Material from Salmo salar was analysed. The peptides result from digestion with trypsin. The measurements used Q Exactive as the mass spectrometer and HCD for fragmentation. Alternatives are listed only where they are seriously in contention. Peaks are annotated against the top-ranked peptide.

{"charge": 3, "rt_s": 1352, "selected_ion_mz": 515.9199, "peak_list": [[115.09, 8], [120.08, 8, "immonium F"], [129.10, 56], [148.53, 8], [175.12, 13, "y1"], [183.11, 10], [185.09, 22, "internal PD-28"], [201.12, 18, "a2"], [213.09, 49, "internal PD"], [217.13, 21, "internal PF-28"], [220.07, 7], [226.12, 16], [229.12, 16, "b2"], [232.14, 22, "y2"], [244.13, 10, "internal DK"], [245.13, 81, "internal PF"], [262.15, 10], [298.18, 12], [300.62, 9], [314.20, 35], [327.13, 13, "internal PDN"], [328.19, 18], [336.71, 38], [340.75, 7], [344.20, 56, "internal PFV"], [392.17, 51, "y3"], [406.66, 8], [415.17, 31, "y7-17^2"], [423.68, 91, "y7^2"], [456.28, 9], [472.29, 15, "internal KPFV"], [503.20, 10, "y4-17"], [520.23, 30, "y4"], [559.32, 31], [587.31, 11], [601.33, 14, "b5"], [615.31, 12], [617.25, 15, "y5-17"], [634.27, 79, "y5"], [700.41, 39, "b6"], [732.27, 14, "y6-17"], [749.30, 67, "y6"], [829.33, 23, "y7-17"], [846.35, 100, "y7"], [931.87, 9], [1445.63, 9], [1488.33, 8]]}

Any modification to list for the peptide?
Yes. Mods: carbamidomethylation on C11.

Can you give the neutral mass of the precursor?
Taking the proton mass 1.00728 off the m/z and then multiplying by 3 gives 1544.738 Da.

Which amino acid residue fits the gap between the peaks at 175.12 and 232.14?
They sit 57.02 apart, and that matches glycine (G) (residue mass 57.02).

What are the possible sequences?
IDKPFVPDNQC(cam)GR [almost certain, 99%]

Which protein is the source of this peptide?
Complement component C6 (CO6, C0H9G0), residues 769 to 781.

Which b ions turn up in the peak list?
b2, b5 and b6.